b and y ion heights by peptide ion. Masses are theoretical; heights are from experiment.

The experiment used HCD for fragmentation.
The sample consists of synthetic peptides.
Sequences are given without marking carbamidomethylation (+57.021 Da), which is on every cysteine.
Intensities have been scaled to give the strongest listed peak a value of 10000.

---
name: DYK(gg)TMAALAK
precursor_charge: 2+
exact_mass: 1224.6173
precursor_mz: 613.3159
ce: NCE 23
mz: [147.113, 218.150, 279.098, 331.234, 402.271, 473.308, 474.271, 521.235, 555.802, 622.283, 705.396, 753.324, 824.361, 895.398, 947.534, 1008.482, 1079.519]
y: [1100, 1801, 900, 1000, 1200, 1400, 9399, 7100, 5400, 1200, 10000, 500, 500, 800, 3301, 1300, 1100]
label: ["y1", "y2", "b2", "y3", "y4", "y5", "y8²⁺", "b3", "y9²⁺", "b4", "y7", "b5", "b6", "b7", "y8", "b8", "b9"]

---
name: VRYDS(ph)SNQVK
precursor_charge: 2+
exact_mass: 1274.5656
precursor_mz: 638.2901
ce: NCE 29
mz: [147.113, 246.181, 256.177, 451.674, 515.703, 534.267, 575.315, 742.313, 902.340, 1030.399, 1129.467]
y: [10000, 6001, 2600, 3201, 2100, 4700, 3501, 3000, 2300, 7598, 5498]
label: ["y1", "y2", "b2", "b7²⁺", "b8²⁺", "b4", "y5", "y6", "b7", "b8", "b9"]

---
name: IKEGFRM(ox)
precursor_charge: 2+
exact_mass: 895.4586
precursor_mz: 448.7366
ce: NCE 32
mz: [166.053, 242.186, 322.154, 371.229, 392.195, 469.223, 526.244, 655.287, 783.382]
y: [100, 1300, 100, 700, 6602, 200, 3000, 10000, 1500]
label: ["y1", "b2", "y2", "b3", "y6²⁺", "y3", "y4", "y5", "y6"]

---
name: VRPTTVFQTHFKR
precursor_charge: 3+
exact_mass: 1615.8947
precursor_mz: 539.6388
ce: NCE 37
mz: [175.119, 256.177, 294.174, 303.214, 344.698, 401.235, 450.282, 454.277, 482.262, 555.325, 587.341, 632.844, 654.393, 681.370, 688.389, 801.462, 816.448, 929.520, 963.516, 1030.568, 1264.680]
y: [10000, 1892, 3918, 1757, 1351, 811, 6621, 811, 1081, 6758, 6758, 540, 10000, 676, 7974, 5137, 4324, 2028, 3784, 676, 540]
label: ["y1", "b2", "y4²⁺", "y2", "y5²⁺", "b7²⁺", "y3", "b4", "y7²⁺", "b5", "y4", "y10²⁺", "b6", "y11²⁺", "y5", "b7", "y6", "b8", "y7", "b9", "y10"]

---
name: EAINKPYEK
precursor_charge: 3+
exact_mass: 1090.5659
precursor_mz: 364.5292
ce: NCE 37
mz: [147.113, 201.087, 268.639, 276.155, 332.687, 389.708, 439.219, 473.237, 536.271, 664.366, 778.409]
y: [3501, 300, 600, 4199, 200, 600, 3701, 100, 10000, 900, 600]
label: ["y1", "b2", "y4²⁺", "y2", "y5²⁺", "y6²⁺", "y3", "b8²⁺", "y4", "y5", "y6"]

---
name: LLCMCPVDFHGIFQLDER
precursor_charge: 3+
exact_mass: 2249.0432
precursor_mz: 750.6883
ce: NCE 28
mz: [175.119, 227.175, 304.162, 387.206, 419.188, 518.247, 532.273, 557.786, 631.320, 660.331, 678.277, 688.833, 738.367, 786.894, 807.400, 866.909, 920.484, 932.429, 977.505, 1012.445, 1068.987, 1114.564, 1261.632, 1376.659, 1572.781]
y: [700, 3101, 3799, 3701, 500, 400, 400, 500, 1600, 500, 400, 700, 400, 9702, 1500, 8198, 900, 6602, 2300, 10000, 600, 1200, 700, 600, 400]
label: ["y1", "b2", "y2", "b3", "y3", "b4", "y4", "y9²⁺", "y10²⁺", "y5", "b5", "y11²⁺", "y12²⁺", "y13²⁺", "y6", "y14²⁺", "y7", "y15²⁺", "y8", "y16²⁺", "y17²⁺", "y9", "y10", "y11", "y13"]

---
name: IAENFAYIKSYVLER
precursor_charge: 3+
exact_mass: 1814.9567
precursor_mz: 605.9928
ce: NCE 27
mz: [175.119, 185.128, 314.171, 417.246, 447.756, 504.298, 516.314, 585.830, 621.348, 679.377, 694.882, 751.904, 766.409, 809.383, 816.425, 851.944, 894.504, 1007.588, 1170.652, 1241.689]
y: [300, 2300, 300, 400, 300, 200, 500, 600, 1400, 300, 1100, 2500, 1400, 200, 9302, 10000, 1000, 700, 500, 300]
label: ["y1", "b2", "b3", "y3", "y7²⁺", "y8²⁺", "y4", "y9²⁺", "y10²⁺", "y5", "y11²⁺", "y12²⁺", "y6", "b7", "y13²⁺", "y14²⁺", "y7", "y8", "y9", "y10"]

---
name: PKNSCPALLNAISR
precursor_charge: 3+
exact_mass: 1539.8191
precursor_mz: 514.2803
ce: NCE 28
mz: [175.119, 226.155, 262.151, 280.661, 294.134, 337.203, 340.198, 342.660, 375.235, 378.179, 393.745, 427.230, 434.721, 446.272, 477.790, 491.263, 548.284, 560.315, 583.803, 587.261, 673.399, 722.390, 755.350, 786.483, 857.520, 868.435, 954.573, 981.519]
y: [300, 300, 1000, 300, 200, 600, 100, 400, 2300, 2600, 200, 100, 2900, 3000, 1300, 900, 600, 10000, 500, 1000, 6201, 100, 1899, 2800, 400, 2600, 400, 500]
label: ["y1", "b2", "y2", "y5²⁺", "b5²⁺", "y6²⁺", "b3", "b6²⁺", "y3", "b7²⁺", "y7²⁺", "b4", "b8²⁺", "y4", "y9²⁺", "b9²⁺", "b10²⁺", "y5", "b11²⁺", "b5", "y6", "y13²⁺", "b7", "y7", "y8", "b8", "y9", "b9"]